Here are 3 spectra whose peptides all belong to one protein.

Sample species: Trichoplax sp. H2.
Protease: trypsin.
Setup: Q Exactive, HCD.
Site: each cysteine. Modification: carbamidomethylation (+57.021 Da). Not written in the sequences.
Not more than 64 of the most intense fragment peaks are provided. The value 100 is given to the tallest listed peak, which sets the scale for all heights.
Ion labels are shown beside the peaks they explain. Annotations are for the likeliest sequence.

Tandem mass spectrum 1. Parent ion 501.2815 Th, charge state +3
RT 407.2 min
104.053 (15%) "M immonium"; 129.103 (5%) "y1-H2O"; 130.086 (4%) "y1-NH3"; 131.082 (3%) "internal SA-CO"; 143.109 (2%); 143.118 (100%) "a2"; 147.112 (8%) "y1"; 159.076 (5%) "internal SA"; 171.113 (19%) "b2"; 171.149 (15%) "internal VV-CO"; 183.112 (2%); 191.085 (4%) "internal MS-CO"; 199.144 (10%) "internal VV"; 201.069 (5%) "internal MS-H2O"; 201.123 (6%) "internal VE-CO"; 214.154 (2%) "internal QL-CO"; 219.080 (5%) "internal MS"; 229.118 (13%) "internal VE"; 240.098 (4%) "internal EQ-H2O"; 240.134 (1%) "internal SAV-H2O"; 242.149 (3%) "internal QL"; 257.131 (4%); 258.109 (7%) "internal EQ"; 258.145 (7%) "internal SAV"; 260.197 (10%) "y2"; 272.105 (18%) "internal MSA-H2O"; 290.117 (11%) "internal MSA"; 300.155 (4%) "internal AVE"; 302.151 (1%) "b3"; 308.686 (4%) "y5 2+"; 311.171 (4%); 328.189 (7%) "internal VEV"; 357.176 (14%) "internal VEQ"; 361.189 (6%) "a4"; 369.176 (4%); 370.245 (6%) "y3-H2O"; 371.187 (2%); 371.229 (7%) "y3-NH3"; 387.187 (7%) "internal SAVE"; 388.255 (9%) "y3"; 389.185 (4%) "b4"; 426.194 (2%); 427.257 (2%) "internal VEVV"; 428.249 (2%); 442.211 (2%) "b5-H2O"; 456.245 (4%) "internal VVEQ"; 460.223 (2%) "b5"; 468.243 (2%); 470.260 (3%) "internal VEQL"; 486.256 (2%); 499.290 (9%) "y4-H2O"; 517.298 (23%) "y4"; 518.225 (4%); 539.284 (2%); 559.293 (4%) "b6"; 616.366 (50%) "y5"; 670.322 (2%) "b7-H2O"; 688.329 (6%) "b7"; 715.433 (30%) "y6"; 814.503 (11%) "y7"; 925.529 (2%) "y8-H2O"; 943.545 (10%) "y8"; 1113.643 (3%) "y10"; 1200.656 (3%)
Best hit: GIMSAVEVVVEQLK
Estimated probability: 0.99

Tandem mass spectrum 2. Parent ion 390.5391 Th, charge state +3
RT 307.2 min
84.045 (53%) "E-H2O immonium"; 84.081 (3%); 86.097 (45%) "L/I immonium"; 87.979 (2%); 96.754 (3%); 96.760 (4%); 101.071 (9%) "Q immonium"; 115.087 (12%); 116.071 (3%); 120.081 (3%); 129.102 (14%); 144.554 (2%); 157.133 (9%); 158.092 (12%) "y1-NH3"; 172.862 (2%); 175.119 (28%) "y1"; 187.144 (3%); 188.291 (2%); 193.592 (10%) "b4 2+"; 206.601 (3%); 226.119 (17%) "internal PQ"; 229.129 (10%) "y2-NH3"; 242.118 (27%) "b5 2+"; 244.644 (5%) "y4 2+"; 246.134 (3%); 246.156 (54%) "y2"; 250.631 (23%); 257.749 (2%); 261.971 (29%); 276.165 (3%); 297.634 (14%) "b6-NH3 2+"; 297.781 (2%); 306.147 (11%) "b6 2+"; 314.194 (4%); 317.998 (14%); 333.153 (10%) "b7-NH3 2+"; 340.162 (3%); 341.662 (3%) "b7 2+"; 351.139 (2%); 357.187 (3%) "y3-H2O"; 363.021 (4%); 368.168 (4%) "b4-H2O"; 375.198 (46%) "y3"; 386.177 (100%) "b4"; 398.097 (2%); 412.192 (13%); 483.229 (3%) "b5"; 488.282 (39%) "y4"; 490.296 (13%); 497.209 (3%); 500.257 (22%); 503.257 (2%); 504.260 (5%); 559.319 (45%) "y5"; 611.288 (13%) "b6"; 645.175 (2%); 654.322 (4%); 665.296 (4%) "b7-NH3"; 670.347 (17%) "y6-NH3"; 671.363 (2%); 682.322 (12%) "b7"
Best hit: GRGDPQALEAR
Estimated probability: 0.99

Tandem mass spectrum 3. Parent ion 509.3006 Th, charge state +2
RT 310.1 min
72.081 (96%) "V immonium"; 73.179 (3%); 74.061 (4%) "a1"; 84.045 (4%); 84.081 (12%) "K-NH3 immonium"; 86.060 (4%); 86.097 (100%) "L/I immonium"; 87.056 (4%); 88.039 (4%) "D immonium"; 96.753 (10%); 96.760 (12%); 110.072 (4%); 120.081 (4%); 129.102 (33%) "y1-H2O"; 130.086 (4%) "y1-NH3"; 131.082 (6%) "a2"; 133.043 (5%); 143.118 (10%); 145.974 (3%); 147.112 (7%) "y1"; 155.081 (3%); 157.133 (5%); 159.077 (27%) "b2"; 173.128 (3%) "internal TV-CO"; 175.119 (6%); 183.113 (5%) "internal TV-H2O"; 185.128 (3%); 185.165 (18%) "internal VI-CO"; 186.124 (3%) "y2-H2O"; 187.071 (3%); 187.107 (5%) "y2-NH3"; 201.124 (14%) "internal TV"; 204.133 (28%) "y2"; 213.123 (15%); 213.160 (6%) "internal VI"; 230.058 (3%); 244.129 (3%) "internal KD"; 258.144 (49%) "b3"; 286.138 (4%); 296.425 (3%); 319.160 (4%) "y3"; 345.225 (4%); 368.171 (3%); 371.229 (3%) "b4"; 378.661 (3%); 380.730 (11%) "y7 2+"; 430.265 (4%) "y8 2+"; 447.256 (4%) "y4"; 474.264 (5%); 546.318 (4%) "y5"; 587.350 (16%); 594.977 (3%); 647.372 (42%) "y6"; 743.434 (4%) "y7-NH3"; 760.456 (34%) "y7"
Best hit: TGVITVKDGK
Estimated probability: 0.99

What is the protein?
Heat shock protein 60 (TRIADDRAFT_54071, B3RR11, Trichoplax adhaerens).

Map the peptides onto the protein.
GIMSAVEVVVEQLK (144-157), TGVITVKDGK (197-206), GRGDPQALEAR (361-371).

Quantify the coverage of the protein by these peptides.
They cover 6% of the protein, 35 of its 578 residues.